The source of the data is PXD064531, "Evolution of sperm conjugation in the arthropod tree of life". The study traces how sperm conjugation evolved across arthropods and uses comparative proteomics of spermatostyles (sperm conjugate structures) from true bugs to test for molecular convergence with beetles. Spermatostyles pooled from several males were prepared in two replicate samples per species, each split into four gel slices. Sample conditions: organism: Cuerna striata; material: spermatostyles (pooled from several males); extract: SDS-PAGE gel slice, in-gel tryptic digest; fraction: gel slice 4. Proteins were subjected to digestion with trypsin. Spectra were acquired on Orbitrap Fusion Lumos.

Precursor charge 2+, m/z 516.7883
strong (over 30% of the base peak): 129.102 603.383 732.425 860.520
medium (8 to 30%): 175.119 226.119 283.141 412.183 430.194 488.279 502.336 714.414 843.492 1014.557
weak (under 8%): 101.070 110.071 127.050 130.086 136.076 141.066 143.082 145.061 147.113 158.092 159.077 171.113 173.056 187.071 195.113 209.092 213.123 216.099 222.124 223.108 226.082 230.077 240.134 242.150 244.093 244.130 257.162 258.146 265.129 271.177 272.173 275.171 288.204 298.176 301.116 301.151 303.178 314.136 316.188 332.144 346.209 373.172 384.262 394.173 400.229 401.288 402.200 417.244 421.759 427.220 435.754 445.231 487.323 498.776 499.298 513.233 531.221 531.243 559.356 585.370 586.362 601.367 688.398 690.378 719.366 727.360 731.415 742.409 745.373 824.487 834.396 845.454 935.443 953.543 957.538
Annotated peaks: 175.119 is y1 | 288.204 is y2 | 401.288 is y3 | 502.336 is y4 | 603.383 is y5 | 732.425 is y6 | 860.520 is y7 | 488.279 is y8(2+) | 173.056 is b2 | 301.151 is b3 | 430.194 is b4 | 531.243 is b5 | 745.373 is b7 | 158.092 is y1-NH3 | 271.177 is y2-NH3 | 384.262 is y3-NH3 | 585.370 is y5-H2O | 586.362 is y5-NH3 | 714.414 is y6-H2O | 843.492 is y7-NH3 | 421.759 is y7-H2O(2+) | 957.538 is y8-H2O | 283.141 is b3-H2O | 412.183 is b4-H2O | 513.233 is b5-H2O | 727.360 is b7-H2O | 145.061 is a2 | 402.200 is a4 | 240.134 is int(KE-H2O) | 244.130 is int(DK) | 258.146 is int(KE) | 298.176 is int(TTI-H2O) | 314.136 is int(ETT-H2O) | 316.188 is int(TTI) | 332.144 is int(ETT) | 373.172 is int(DKE) | 445.231 is int(ETTI)
Proposed sequence: GDKETTIIR
Reliability: 0.99
Mods: none; Molecular formula: C43H77N13O16; Monoisotopic mass: 1031.5611 Da; Error: +0.9 ppm; Explained intensity: 69%; Backbone bonds with an ion: 8 of 8; From protein: Fatty acid-binding protein, muscle (g.29993, A0A1B6GJK3); Residues whose order the peaks leave open: none